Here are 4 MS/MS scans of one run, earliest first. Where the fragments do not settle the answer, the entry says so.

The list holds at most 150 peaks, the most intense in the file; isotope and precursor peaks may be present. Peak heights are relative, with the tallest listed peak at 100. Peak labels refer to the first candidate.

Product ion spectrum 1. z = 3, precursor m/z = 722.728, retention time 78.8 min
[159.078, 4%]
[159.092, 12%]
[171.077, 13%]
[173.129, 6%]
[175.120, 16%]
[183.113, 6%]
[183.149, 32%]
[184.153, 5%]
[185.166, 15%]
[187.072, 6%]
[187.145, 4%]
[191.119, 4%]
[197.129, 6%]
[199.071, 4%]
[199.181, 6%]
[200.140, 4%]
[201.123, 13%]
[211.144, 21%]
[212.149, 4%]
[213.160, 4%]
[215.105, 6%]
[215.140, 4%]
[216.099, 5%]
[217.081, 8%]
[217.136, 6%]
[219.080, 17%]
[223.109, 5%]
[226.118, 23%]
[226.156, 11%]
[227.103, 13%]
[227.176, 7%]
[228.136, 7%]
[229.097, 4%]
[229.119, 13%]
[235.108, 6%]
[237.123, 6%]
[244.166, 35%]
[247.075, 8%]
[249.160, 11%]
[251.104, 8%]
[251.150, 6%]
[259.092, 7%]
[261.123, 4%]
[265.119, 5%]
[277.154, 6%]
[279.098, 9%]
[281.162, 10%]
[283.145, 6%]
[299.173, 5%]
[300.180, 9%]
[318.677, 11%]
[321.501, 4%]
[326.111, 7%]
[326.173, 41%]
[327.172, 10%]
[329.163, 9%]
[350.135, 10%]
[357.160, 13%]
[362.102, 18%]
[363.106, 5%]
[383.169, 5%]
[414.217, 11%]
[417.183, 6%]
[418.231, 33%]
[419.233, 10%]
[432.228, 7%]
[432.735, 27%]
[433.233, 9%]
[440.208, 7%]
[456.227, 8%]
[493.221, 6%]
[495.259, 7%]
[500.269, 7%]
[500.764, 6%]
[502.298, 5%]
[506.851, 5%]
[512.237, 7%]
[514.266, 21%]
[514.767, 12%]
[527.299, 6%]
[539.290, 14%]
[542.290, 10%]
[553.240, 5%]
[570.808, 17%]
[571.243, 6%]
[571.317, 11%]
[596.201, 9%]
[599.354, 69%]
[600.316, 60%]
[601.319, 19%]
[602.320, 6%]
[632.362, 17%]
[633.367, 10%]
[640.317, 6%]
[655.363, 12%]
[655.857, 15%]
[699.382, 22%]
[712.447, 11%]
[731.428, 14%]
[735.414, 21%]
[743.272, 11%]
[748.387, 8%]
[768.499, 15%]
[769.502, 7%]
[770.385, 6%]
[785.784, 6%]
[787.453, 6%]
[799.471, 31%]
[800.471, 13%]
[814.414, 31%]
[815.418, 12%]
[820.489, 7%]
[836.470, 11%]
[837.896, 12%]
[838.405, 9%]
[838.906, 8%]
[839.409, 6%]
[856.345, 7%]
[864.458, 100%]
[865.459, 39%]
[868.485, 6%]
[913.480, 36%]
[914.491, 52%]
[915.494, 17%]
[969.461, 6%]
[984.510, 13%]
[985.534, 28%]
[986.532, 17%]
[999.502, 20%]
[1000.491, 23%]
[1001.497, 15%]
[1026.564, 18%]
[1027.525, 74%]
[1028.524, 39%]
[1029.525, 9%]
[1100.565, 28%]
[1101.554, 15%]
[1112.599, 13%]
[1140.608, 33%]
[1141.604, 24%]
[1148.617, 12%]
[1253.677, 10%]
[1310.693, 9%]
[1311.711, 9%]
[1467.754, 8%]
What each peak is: {"244.17": "y2", "432.23": "y4", "600.32": "y6", "699.38": "y7", "814.41": "y8", "913.48": "y9", "1026.56": "y10", "329.16": "b3", "539.29": "b5", "318.68": "b6++", "735.41": "b7", "864.46": "b8", "432.74": "b8++", "1027.53": "b9", "514.27": "b9++", "1140.61": "b10", "570.81": "b10++", "1253.68": "b11", "226.16": "y2-H2O", "414.22": "y4-H2O", "836.47": "a8", "226.12": "int PAG", "326.17": "int PVE", "357.16": "int PAGM", "602.32": "int PVEYL", "433.23": "b8++ isotope", "514.77": "b9++ isotope", "601.32": "y6 isotope", "815.42": "y8 isotope", "865.46": "b8 isotope", "1028.52": "b9 isotope", "1029.53": "b9 2nd isotope", "1141.60": "b10 isotope"}
Possible sequences:
  N(+0.98)GRPLPVEYLLVDVPAGMPK (very likely, 90%)
Mods: deamidation on N1 | Chemical formula: C99H160N24O28S | Precursor neutral mass: 2165.162 Da

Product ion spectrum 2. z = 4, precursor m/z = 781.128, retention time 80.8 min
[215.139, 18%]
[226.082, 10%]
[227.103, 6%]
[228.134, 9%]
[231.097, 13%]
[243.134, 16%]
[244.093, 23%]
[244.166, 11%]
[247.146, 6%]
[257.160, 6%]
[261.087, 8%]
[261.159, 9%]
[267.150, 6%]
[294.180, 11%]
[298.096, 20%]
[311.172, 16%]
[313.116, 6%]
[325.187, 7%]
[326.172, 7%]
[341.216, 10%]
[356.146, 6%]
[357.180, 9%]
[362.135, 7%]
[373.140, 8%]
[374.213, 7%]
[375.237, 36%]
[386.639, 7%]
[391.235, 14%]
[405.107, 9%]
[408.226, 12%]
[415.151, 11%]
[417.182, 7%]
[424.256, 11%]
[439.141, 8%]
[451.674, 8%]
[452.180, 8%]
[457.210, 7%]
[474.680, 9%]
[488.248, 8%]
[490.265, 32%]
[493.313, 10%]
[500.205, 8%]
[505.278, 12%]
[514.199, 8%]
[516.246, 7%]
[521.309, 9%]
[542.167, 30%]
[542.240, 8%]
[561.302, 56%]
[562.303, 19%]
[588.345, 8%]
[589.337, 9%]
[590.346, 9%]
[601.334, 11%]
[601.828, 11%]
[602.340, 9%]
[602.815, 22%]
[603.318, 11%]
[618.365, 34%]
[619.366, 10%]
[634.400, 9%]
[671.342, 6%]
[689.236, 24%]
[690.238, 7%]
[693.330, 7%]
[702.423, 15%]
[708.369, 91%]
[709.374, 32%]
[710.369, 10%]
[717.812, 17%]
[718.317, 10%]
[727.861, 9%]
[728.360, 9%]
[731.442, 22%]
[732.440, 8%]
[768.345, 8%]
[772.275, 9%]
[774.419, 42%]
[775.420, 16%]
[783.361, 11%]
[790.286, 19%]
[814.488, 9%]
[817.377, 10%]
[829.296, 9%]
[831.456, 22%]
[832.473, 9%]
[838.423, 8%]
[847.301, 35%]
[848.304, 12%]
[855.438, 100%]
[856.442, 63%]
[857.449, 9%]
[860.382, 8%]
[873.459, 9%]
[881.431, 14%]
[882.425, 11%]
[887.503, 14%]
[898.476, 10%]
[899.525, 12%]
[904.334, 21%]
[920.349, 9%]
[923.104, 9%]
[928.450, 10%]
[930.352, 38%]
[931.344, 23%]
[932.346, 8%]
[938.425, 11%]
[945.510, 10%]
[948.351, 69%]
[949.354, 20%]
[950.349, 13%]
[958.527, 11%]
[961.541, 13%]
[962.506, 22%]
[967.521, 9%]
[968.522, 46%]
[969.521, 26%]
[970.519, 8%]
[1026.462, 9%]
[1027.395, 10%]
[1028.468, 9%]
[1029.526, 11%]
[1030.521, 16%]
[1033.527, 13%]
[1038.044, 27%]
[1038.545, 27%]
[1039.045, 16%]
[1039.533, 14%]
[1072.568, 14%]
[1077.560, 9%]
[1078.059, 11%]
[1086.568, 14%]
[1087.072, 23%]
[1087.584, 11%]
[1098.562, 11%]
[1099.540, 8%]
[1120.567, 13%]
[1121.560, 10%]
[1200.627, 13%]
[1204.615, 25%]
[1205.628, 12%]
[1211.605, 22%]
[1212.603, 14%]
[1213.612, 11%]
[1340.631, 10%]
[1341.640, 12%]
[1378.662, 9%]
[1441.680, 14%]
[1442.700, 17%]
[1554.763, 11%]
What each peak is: {"375.24": "y3", "490.27": "y4", "561.30": "y5", "708.37": "y6", "855.44": "y7", "968.52": "y8", "1211.61": "y10", "1340.63": "y11", "1441.68": "y12", "1554.76": "y13", "1038.04": "y18++", "1086.57": "y19++", "298.10": "b2", "542.17": "b4", "689.24": "b5", "790.29": "b6", "847.30": "b7", "948.35": "b8", "474.68": "b8++", "783.36": "b14++", "257.16": "y2-NH3", "838.42": "y7-NH3", "1029.53": "y18-NH3++", "1077.56": "y19-H2O++", "772.28": "b6-H2O", "386.64": "b6-H2O++", "829.30": "b7-H2O", "415.15": "b7-H2O++", "930.35": "b8-H2O", "1027.40": "b9-H2O", "514.20": "b9-H2O++", "717.81": "b13-H2O++", "881.43": "b16-H2O++", "215.14": "int LT", "226.08": "int EN-H2O", "228.13": "int NL", "231.10": "int TE", "243.13": "int EL", "244.09": "int EN", "261.16": "int LF", "294.18": "int PPV", "311.17": "int PVN", "357.18": "int NEL", "391.24": "int PPPV", "405.11": "int C(+57.02)ED", "408.23": "int LFF", "424.26": "int PVNL", "505.28": "int PPPVN", "521.31": "int PPVNL", "618.37": "int PPPVNL", "562.30": "y5 isotope", "619.37": "int PPPVNL isotope", "690.24": "b5 isotope", "709.37": "y6 isotope", "718.32": "b13-H2O++ isotope", "848.30": "b7 isotope", "856.44": "y7 isotope", "857.45": "y7 2nd isotope", "949.35": "b8 isotope", "969.52": "y8 isotope", "970.52": "y8 2nd isotope", "1038.55": "y18++ isotope", "1039.05": "y18++ 2nd isotope", "1078.06": "y19-H2O++ isotope", "1087.07": "y19++ isotope", "1212.60": "y10 isotope", "1213.61": "y10 2nd isotope", "1341.64": "y11 isotope"}
Possible sequences:
  HC(+57.02)EDFTGTPPPVNLLTENELFFADTVR as its M+2 isotope (near certain, 99%)
Mods: carbamidomethylation on C2 | Chemical formula: C139H207N35O45S | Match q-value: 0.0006 | Precursor neutral mass: 3120.483 Da (M+2 peak)

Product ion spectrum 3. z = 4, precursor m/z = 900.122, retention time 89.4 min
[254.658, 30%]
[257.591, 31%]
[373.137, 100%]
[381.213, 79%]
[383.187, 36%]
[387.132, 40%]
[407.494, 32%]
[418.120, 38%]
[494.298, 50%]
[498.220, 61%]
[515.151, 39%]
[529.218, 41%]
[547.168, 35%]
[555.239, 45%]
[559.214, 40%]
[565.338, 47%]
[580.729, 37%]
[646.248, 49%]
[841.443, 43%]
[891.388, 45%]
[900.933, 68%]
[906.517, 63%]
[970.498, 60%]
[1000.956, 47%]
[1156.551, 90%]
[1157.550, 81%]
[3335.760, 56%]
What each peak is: {"381.21": "y3", "494.30": "y4", "565.34": "y5", "841.44": "y7", "970.50": "y8", "1156.55": "y10", "373.14": "b3", "559.21": "b4", "646.25": "b5", "387.13": "int PC(+57.02)E", "418.12": "int C(+57.02)PC(+57.02)", "498.22": "int PGLDD", "547.17": "int C(+57.02)PC(+57.02)E", "1157.55": "y10 isotope"}
Possible sequences:
  DQEWSLMC(+57.02)PC(+57.02)EC(+57.02)PGLDDC(+57.02)WGEEFEALYAK as its M+2 isotope (very likely, 90%)
Mods: carbamidomethylation on C8, carbamidomethylation on C10, carbamidomethylation on C12 and carbamidomethylation on C18 | Chemical formula: C154H219N37O53S5 | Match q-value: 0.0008 | Precursor neutral mass: 3596.459 Da (M+2 peak)

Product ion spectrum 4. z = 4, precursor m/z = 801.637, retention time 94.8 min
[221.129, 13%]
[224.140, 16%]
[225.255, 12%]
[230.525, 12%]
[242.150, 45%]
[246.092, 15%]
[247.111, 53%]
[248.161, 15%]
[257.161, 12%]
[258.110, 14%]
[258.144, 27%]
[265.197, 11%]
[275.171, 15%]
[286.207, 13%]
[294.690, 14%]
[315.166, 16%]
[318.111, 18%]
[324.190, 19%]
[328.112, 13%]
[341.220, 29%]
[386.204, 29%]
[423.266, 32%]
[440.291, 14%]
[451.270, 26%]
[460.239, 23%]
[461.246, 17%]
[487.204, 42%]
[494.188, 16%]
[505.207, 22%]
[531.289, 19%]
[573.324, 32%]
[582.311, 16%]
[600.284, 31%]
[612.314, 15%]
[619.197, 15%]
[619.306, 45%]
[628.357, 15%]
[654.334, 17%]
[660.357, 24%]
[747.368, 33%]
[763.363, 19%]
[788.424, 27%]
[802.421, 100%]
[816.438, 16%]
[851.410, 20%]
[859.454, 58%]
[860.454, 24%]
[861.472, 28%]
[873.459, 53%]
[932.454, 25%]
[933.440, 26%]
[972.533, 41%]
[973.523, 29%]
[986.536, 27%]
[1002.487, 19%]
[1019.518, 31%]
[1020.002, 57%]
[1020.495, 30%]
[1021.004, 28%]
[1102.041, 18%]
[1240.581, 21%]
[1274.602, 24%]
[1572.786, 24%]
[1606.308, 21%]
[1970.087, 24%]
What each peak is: {"275.17": "y2", "619.31": "y5", "747.37": "y6", "932.45": "y8", "1274.60": "y11", "1020.00": "y18++", "242.15": "b2", "341.22": "b3", "440.29": "b4", "628.36": "b6", "1002.49": "b9", "257.16": "y2-H2O", "258.14": "y2-NH3", "386.20": "y3-H2O", "224.14": "b2-H2O", "324.19": "b3-NH3", "423.27": "b4-NH3", "1020.50": "y18++ isotope", "1021.00": "y18++ 2nd isotope"}
Possible sequences:
  QLVVMGEMNYGENTIHININ(+0.98)GQQSQEQK (likely, 70%)
  QLVVMGEMNYGENTIHIN(+0.98)INGQQSQEQK (long shot, 15%)
Positional isomers that this scan does not fully resolve.
Precursor neutral mass: 3202.519 Da

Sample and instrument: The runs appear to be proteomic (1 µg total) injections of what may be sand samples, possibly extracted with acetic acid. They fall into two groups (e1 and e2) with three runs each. Proteins were cut into peptides with trypsin. Fragmentation was done with HCD.